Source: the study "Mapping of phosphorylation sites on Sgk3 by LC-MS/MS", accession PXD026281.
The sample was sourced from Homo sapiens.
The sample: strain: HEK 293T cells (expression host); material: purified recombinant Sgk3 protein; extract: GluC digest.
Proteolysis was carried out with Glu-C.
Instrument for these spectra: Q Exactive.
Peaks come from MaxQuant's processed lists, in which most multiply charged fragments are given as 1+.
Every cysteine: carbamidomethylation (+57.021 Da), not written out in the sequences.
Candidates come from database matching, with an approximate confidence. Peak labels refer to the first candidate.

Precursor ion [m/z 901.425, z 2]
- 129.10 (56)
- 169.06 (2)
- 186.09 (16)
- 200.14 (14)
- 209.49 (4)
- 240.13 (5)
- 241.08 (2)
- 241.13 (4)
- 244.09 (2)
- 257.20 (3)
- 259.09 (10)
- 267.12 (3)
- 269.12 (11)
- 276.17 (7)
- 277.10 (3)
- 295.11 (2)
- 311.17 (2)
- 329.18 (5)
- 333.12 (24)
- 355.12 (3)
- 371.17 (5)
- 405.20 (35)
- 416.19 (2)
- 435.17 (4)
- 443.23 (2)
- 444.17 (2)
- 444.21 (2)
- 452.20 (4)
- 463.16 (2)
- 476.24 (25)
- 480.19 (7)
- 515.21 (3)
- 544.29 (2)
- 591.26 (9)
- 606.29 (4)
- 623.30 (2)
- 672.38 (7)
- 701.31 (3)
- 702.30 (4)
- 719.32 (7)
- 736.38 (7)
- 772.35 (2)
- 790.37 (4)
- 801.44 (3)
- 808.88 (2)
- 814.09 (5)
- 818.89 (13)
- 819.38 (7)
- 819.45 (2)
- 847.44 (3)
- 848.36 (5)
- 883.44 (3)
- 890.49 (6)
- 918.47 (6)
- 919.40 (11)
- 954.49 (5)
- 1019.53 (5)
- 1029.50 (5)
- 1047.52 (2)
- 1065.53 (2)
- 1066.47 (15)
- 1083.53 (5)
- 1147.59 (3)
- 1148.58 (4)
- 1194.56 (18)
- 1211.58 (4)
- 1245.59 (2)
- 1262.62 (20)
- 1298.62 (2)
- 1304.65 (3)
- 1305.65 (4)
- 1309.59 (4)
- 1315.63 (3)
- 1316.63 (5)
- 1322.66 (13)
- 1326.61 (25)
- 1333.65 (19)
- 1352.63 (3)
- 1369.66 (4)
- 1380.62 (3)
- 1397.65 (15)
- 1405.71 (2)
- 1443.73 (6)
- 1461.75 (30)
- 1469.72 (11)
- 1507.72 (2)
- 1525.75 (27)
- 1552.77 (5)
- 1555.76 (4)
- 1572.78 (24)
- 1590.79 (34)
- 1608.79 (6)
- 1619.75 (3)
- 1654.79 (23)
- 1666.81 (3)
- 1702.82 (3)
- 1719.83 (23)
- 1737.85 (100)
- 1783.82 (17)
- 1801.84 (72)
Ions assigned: y(2) +EE 277.10, y(3) +K 405.20, y(4) +A 476.24, y(5) +D 591.26, y(6) +Q 719.32, y(7) +E 848.36, y(8) +A 919.40, y(9) +F 1066.47, y(10) +K 1194.56, y(11) +K 1322.66, y(12) +F 1469.72, y(13)^2 +M[Oxidation] 808.88, b(2) +AN 186.09, b(3) +M[Oxidation] 333.12, b(4) +F 480.19, b(6) +KK 736.38, b(7) +F 883.44, b(8) +A 954.49, b(9) +E 1083.53, b(10) +Q 1211.58, b(10)^2 606.29, b(11) +D 1326.61, b(12) +A 1397.65, b(13) +K 1525.75, b(14) +E 1654.79, y(2)-H2O 259.09, y(6)-H2O 701.31, y(6)-NH3 702.30, y(11)-H2O 1304.65, y(13)-CH4SO 1552.77, y(14)-CH4SO 1666.81, b(2)-NH3 169.06, b(3)-CH4SO 269.12, b(4)-CH4SO 416.19, b(4)-NH3 463.16, b(5)-CH4SO 544.29, b(6)-CH4SO 672.38, b(7)-CH4SO 819.45, b(8)-CH4SO 890.49, b(9)-CH4SO 1019.53, b(10)-CH4SO 1147.59, b(11)-CH4SO 1262.62, b(11)-NH3 1309.59, b(12)-CH4SO 1333.65, b(12)-NH3 1380.62, b(13)-CH4SO 1461.75, b(13)-H2O 1507.72, b(14)-CH4SO 1590.79, b(14)-H2O^2 818.89, b(14)-NH3^2 819.38, a(4) 452.20, a(11) 1298.62, a(12) 1369.66, precursor 1801.84, internal AKE-H2O 311.17, internal AKE 329.18, internal QDAK 443.23, internal AEQD 444.17, internal DAKE 444.21, y(11)-H2O 13C 1305.65
Candidates:
1) ANM[Oxidation]FKKFAEQDAKEE (secure)
Mods: oxidation on M3
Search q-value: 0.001
Species: Homo sapiens
Measured neutral mass: 1800.835 Da